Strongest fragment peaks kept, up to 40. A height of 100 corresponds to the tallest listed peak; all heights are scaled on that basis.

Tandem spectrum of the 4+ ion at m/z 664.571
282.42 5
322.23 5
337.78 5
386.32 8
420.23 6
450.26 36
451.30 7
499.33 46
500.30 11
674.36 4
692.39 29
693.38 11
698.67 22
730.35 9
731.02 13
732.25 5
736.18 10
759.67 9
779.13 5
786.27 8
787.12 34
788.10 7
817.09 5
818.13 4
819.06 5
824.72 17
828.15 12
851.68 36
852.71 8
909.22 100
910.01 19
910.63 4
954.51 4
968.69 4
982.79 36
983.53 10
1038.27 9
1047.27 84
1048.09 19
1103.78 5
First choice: ALDPHSSFFSRDVLEDFEIQM[+15.9949]R
Chance of being right: 99%
Other contenders: none close
PTMs: oxidation on M21
Chemical formula: C117H175N31O38S
Precursor neutral mass: 2654.255 Da
Fragment assignments: 322.23 (y2), 450.26 (y3), 692.39 (y5), 420.23 (y6^2), 954.51 (y7), 786.27 (y19^3), 824.72 (y20^3), 730.35 (b13^2), 787.12 (b14^2), 851.68 (b15^2), 909.22 (b16^2), 982.79 (b17^2), 1047.27 (b18^2), 698.67 (b18^3), 1103.78 (b19^2), 736.18 (b19^3), 674.36 (y5-18), 1038.27 (b18-18^2), 451.30 (y3 iso1), 693.38 (y5 iso1)

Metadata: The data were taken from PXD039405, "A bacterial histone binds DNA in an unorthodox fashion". Conditions of this sample: organism: Bdellovibrio bacteriovorus; material: cells; extract: sucrose gradient top fraction (soluble cytosolic proteins); method: LTQ Orbitrap Velos, CID, 120 min stepped gradient. The proteins underwent trypsin digestion. Note that fragmentation was by CID. The fragment scans are low resolution (about ±0.5 m/z).